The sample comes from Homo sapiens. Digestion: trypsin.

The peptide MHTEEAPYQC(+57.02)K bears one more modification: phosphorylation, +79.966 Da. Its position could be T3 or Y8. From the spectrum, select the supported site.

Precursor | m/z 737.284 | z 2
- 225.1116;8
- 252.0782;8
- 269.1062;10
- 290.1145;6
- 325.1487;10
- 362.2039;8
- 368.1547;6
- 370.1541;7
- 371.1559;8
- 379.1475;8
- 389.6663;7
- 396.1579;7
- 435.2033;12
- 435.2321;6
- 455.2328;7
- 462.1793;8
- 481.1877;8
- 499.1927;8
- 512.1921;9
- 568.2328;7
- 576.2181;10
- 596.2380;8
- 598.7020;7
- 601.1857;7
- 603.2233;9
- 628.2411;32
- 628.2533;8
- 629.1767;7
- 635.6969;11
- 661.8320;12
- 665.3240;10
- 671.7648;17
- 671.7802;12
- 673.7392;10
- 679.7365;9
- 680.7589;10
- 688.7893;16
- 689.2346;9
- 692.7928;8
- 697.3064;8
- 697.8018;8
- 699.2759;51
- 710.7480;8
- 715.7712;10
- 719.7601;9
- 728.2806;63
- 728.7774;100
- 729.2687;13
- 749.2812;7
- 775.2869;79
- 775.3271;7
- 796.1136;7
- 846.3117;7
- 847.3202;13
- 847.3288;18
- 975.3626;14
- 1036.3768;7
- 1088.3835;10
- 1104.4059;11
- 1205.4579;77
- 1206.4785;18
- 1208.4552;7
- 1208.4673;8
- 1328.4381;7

Y8 carries the modification: MHTEEAPY(+79.97)QC(+57.02)K. It is Y8, and not T3, that fits b5 at 628.2411, b6 at 699.2759 and y5 at 775.2869.

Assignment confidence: 0.99
Peak identities:
728.7774  prec-NH3++
775.2869  y5
1205.4579  y9
728.2806  prec-H2O++
699.2759  b6
628.2411  b5
671.7648  y10++
975.3626  y7
435.2033  y3
1104.4059  y8
269.1062  b2
603.2233  y9++
499.1927  b4
481.1877  b4-H2O
370.1541  b3
629.1767  internal PY(+79.97)QC(+57.02)
389.6663  b7-H2O++
846.3117  y6
290.1145  y2-NH3
368.1547  internal HTE